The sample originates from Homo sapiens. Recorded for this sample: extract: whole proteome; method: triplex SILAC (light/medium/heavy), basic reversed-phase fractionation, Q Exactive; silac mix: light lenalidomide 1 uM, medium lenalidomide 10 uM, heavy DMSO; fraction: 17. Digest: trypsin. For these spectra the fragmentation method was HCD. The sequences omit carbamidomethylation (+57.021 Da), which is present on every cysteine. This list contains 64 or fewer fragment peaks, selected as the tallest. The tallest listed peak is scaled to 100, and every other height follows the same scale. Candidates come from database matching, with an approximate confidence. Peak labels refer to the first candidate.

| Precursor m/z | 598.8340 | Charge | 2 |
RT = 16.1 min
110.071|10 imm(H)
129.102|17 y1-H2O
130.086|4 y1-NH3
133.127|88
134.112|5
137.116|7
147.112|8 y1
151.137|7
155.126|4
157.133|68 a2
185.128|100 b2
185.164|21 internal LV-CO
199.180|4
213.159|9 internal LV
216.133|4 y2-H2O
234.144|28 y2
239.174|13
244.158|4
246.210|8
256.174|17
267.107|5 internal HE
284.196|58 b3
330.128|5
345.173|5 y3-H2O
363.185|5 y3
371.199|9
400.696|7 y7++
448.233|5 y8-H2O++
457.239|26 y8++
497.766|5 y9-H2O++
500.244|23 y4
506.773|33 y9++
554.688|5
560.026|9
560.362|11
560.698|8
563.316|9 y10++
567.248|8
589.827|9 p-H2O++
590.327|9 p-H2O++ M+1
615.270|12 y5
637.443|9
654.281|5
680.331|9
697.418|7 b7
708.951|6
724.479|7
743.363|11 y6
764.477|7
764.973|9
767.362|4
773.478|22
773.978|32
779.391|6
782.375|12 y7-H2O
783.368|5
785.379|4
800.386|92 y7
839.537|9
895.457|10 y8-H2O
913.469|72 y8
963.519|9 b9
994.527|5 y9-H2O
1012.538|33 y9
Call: ALVIGKDHESK
How sure: confident, 99%
PTMs: none
Chemical formula: C52H89N15O17
Matched intensity: 68%
Source protein: Chromodomain Y-like protein (CDYL, Q9Y232)
Taxon: Homo sapiens
Measured neutral mass: 1195.653 Da